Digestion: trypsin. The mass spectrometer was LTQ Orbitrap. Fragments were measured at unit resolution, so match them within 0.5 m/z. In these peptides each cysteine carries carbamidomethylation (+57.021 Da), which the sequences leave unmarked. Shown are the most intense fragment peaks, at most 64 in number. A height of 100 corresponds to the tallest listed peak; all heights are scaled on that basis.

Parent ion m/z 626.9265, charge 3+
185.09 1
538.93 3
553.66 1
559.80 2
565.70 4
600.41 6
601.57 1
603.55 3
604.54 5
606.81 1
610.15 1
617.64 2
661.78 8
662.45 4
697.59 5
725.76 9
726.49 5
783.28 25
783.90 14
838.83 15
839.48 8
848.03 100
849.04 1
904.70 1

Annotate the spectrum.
{"b2": 185.09, "y9 2+": 538.93, "y15 3+": 565.70, "y16 3+": 603.55, "y10 2+": 604.54, "y11 2+": 661.78, "y12 2+": 697.59, "y13 2+": 725.76, "y14 2+": 783.28, "y15-H2O 2+": 838.83, "y15 2+": 848.03}

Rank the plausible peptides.
1. ALEDGADMDEEDAEGRR (very strong)

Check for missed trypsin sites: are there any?
The peptide has 1, after R16.

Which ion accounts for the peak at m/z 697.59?
The peak at m/z 697.59 is y12 2+: the last 12 residues (ADMDEEDAEGRR), charge 2+.